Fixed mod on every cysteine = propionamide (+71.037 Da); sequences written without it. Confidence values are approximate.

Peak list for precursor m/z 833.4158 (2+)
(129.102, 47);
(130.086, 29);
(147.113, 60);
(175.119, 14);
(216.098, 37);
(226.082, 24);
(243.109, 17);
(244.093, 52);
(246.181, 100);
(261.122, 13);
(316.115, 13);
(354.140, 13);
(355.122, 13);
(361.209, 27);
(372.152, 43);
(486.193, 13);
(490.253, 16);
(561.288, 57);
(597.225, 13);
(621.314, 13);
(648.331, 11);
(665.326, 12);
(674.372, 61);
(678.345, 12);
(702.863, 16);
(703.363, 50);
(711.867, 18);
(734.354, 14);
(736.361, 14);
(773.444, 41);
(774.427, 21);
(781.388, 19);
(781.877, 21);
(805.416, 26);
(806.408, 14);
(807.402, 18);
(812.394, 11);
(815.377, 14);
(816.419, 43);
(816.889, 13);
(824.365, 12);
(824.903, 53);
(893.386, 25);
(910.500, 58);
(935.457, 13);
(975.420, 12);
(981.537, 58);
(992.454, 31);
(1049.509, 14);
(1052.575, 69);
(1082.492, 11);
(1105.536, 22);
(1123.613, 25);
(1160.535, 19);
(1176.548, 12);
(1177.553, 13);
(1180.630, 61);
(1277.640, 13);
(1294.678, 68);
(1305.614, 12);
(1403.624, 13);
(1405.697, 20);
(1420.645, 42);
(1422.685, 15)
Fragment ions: 246.181 [y2] | 1052.575 [y10] | 1294.678 [y13] | 1180.630 [y12] | 674.372 [y6] | 147.113 [y1] | 910.500 [y8] | 981.537 [y9] | 561.288 [y5] | 824.903 [precursor-NH3^2] | 244.093 [b2] | 703.363 [y14-NH3^2] | 129.102 [y1-H2O] | 372.152 [b3] | 1420.645 [b14] | 773.444 [y7] | 216.098 [a2] | 992.454 [b10] | 130.086 [y1-NH3] | 361.209 [y3] | 1123.613 [y11] | 893.386 [b9] | 226.082 [b2-H2O] | 1105.536 [b11] | 1405.697 [y14-NH3] | 711.867 [y14^2] | 243.109 [int QN] | 490.253 [y4] | 702.863 [y14-H2O^2] | 1403.624 [b14-NH3] | 355.122 [b3-NH3] | 1277.640 [y13-NH3] | 486.193 [b4] | 597.225 [b6-NH3] | 354.140 [b3-H2O] | 316.115 [int AED] | 1305.614 [b13] | 975.420 [b10-NH3]
ID: NEQNGAAAHVIAEDVK - 99%
Molecular formula: C69H112N22O26
Calculated mass: 1664.8118 Da
Error: +3.1 ppm
Backbone bonds with an ion: 14 of 15
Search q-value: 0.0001
Protein: DNA-directed RNA polymerase II subunit RPB1 (POLR2A, P24928)
Position in protein: 293-308
Taxon: Homo sapiens
Measured neutral mass: 1664.817 Da
Order not fixed by the main ion series: N1-E2

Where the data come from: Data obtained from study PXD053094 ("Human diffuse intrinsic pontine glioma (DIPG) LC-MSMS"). Derived from Homo sapiens. Recorded for this sample: material: anti-Flag immunoprecipitate from whole-cell lysate; extract: Flag affinity pull-down, SDS-PAGE gel bands. Cleavage enzyme: trypsin. Mass spectrometer Q Exactive HF, fragmentation HCD.